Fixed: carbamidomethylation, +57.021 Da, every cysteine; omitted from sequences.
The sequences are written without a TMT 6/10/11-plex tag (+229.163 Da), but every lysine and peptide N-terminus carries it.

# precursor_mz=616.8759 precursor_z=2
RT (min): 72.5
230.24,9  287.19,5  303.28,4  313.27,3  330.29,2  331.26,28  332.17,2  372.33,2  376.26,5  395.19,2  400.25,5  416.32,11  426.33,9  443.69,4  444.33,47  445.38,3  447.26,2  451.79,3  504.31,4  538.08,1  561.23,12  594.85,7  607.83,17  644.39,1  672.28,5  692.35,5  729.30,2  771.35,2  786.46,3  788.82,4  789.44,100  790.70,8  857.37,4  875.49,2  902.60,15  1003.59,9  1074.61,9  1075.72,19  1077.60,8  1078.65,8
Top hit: TLPMGGAK 99%
PTMs: only the fixed ones | Mass error: +0.7 ppm | Explained intensity: 72% | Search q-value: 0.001 | Residues whose order the peaks leave open: none
Fragment ions: {"376.26": "y1", "447.26": "y2", "504.31": "y3", "561.23": "y4", "692.35": "y5", "789.44": "y6", "395.19": "y6++", "902.60": "y7", "451.79": "y7++", "331.26": "b1", "444.33": "b2", "672.28": "b4", "729.30": "b5", "786.46": "b6", "857.37": "b7", "771.35": "y6-H2O", "426.33": "b2-H2O", "303.28": "a1", "416.32": "a2", "607.83": "precursor-H2O++", "445.38": "b2 iso1"}

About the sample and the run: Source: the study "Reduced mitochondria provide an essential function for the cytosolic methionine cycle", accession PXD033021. The sample was sourced from Paratrimastix pyriformis. Conditions of this sample: material: cells; tmt channels: differential centrifugation subcellular fractions (LOPIT). Peptides were generated by digestion with trypsin. Spectra were recorded on Orbitrap Fusion using CID fragmentation. Fragment m/z values are accurate only to about 0.5.